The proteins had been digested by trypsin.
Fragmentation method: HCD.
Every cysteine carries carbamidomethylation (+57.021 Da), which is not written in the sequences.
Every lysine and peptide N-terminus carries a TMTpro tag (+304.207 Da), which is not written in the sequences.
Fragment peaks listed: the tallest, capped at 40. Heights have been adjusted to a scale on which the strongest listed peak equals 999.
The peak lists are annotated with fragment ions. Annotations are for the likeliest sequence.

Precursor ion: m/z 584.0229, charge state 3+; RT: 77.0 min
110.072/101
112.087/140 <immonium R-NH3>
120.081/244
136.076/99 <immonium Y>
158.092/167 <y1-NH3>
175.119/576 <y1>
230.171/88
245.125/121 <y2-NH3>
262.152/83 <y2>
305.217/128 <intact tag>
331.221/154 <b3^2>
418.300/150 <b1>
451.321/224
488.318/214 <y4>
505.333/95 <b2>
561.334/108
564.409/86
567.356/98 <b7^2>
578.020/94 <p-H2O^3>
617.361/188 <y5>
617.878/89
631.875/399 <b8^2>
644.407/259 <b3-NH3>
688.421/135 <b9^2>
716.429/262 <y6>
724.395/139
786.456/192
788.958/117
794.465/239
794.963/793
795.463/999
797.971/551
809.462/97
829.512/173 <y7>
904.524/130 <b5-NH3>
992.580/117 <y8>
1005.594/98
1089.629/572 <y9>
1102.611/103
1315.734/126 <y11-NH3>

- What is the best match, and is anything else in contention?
  LSRPYLVELLSR
Probability: 0.99

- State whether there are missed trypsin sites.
  No missed sites.

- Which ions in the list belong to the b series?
  b1, b2, b3, b7, b8 and b9.

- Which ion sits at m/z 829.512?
  That's y7 at m/z 829.512, in other words the last 7 residues (LVELLSR), charge 1+.